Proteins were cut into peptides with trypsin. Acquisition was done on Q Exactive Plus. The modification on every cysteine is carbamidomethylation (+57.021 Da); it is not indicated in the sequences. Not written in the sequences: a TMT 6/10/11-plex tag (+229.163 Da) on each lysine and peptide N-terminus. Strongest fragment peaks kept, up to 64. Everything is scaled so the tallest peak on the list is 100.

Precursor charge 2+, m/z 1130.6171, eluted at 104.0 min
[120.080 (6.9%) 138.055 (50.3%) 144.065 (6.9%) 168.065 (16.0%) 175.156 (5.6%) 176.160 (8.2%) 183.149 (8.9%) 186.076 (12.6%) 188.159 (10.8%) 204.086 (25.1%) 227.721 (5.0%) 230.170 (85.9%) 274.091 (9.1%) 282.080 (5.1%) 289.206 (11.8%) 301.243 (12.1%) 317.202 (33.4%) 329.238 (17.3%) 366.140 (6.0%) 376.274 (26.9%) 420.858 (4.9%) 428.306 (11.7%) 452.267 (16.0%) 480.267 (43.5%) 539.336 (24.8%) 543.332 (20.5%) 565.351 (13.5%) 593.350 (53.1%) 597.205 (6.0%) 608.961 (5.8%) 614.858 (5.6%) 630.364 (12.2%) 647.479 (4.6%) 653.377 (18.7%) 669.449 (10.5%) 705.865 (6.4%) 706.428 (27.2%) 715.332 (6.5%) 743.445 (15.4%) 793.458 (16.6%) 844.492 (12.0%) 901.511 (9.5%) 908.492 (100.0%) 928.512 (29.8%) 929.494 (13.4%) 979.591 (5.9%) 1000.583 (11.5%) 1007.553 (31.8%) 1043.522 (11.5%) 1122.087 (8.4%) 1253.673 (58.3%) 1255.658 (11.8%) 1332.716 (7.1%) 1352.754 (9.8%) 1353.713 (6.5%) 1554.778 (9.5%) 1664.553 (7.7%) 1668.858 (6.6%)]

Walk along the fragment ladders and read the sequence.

Precursor at m/z 1130.6171 and 2+, hence neutral mass 2259.220 Da.

Starting from water plus a proton (19.018), the y series reads from the C-terminus:
y1 376.274: +357.256 = K(+229.16)
y2 539.336: +163.062 = Y
y3 653.377: +114.041 = N
y(n) 928.512: +275.135 = tentatively F + Q, order unknown
y(n) 1043.522: +115.010 = D
y(n) 1253.673: +210.151 = tentatively L/I + P, order unknown
y(n) 1352.754: +99.081 = V
How far from the last y ion to MH+? 907.47 = residues not identified by this step

Here is the b series, read from the N-terminus and starting from a proton (1.007):
b1 317.202: +316.195 = S with the terminal +229.16
b2 480.267: +163.065 = Y
b3 593.350: +113.083 = L/I
b4 706.428: +113.078 = L/I
b5 793.458: +87.030 = S
b6 908.492: +115.034 = D
b7 1007.553: +99.061 = V
b(n) 1332.716: +325.163 = residues not identified by this step

Combined: SYLLSDV[gap 210.151]D[gap 275.135]NYK. These steps give only the mass of each gap. L stands for leucine or isoleucine, which have the same mass.

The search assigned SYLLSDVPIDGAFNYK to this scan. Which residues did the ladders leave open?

210.151 = PI (calculated 210.137)
275.135 = GAF (calculated 275.127)
Peptide mass: 2259.219 Da (calculated).

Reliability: 99%
Identified fragments:
mz,ion
120.080,F immonium
230.170,whole tag
289.206,a(1)
317.202,b(1)
376.274,y(1)
452.267,a(2)
480.267,b(2)
539.336,y(2)
565.351,a(3)
593.350,b(3)
653.377,y(3)
706.428,b(4)
793.458,b(5)
908.492,b(6)
928.512,y(6)
1007.553,b(7)
1043.522,y(7)
1122.087,precursor-NH3^2+
1253.673,y(9)
1332.716,b(10)
1352.754,y(10)
1554.778,y(12)